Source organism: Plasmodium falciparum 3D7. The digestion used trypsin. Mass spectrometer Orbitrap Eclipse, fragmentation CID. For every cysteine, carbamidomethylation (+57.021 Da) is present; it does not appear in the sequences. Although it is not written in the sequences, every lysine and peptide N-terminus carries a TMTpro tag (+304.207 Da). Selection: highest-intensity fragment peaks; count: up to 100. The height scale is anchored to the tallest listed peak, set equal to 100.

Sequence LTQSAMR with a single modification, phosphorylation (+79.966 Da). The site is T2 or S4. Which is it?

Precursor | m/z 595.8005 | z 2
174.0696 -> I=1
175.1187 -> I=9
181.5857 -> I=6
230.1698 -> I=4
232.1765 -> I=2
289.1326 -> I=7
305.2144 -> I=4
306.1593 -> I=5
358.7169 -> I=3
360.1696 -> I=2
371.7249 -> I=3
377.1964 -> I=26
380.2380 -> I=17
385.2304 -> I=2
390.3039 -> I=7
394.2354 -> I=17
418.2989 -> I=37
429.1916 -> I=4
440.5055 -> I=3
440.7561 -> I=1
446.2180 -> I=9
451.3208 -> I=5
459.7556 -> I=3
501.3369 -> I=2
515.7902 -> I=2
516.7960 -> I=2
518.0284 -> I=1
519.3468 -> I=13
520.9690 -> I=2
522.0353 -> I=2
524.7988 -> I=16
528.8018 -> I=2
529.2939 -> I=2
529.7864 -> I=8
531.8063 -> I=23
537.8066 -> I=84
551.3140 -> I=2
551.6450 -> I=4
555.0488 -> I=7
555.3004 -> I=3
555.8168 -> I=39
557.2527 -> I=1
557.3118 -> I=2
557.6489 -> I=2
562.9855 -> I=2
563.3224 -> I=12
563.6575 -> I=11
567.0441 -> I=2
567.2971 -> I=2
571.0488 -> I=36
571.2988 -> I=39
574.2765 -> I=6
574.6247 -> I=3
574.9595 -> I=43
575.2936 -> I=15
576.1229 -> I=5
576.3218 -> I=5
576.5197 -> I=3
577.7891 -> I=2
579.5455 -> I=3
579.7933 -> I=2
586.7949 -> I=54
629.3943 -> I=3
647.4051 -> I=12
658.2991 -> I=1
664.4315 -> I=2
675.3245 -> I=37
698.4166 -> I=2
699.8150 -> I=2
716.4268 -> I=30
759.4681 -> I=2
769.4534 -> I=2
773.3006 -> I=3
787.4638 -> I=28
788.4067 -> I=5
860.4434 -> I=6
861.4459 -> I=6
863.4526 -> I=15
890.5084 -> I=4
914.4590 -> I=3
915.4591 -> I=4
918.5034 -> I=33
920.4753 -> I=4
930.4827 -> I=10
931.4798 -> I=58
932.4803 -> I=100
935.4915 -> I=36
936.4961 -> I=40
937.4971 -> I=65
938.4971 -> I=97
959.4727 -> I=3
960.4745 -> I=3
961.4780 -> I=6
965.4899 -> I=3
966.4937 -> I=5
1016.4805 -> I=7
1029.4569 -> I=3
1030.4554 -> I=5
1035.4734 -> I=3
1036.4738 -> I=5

It is on S4, making the peptide LTQS[+79.9663]AMR. Judged by b2 at 519.3468 and b3 at 647.4051, the fit is to S4 and not to T2.

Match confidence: secure
Peak labels:
- y1, 175.1187
- y2-NH3, 289.1326
- whole tag, 305.2144
- y2, 306.1593
- y3-NH3, 360.1696
- y3, 377.1964
- a1, 390.3039
- b1, 418.2989
- y4-H3PO4, 446.2180
- b2-H2O, 501.3369
- b2, 519.3468
- y5-H3PO4, 574.2765
- parent-H2O^2, 586.7949
- b3-H2O, 629.3943
- b3, 647.4051
- y6-H3PO4, 675.3245
- b4-H3PO4, 716.4268
- y6, 773.3006
- b5-H3PO4, 787.4638
- b6-H3PO4, 918.5034
- b6, 1016.4805